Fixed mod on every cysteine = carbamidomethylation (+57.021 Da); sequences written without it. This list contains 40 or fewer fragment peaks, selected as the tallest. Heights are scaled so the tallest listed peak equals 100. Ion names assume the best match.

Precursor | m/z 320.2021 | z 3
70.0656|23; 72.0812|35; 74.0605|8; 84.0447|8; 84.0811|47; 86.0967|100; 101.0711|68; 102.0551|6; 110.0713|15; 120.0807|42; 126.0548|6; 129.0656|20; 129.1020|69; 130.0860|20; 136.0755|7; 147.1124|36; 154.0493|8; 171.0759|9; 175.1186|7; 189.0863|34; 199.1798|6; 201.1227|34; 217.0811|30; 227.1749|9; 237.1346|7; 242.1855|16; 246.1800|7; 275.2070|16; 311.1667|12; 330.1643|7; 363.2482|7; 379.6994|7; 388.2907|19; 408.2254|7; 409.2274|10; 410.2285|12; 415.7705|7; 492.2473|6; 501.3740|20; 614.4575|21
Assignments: y1 2+ at 74.0605, Imm-E-H2O at 84.0447, Imm-K-NH3 at 84.0811, Imm-L/I at 86.0967, a2 at 101.0711, Imm-E at 102.0551, b2 at 129.0656, y1-H2O at 129.1020, y1-NH3 at 130.0860, y1 at 147.1124, int. SE-CO at 189.0863, int. II-CO at 199.1798, int. SE at 217.0811, int. II at 227.1749, int. LK at 242.1855, y2 at 275.2070, int. SEI at 330.1643, y6-H2O 2+ at 363.2482, y3 at 388.2907, y7 2+ at 415.7705, y4 at 501.3740, y5 at 614.4575
Peptide: GASEIILKK 50% / GASEILLKK 50%
Mass alone cannot separate the I and L versions.
Precursor neutral mass: 957.584 Da

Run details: The sample was prepared from Mus musculus. Whole brain lysed in RIPA, reduced, alkylated, chloroform/methanol precipitated, LysC/trypsin digested, C18 desalted; nanoLC (nanoACQUITY C18, 180 min gradient) on Q Exactive Plus, data-dependent top-20 HCD, label-free quantification. The sample: material: whole brain; genotype: wild type (Grb2 fl/fl control). Proteolysis: trypsin. Spectra were acquired by HCD fragmentation; the instrument was Q Exactive Plus.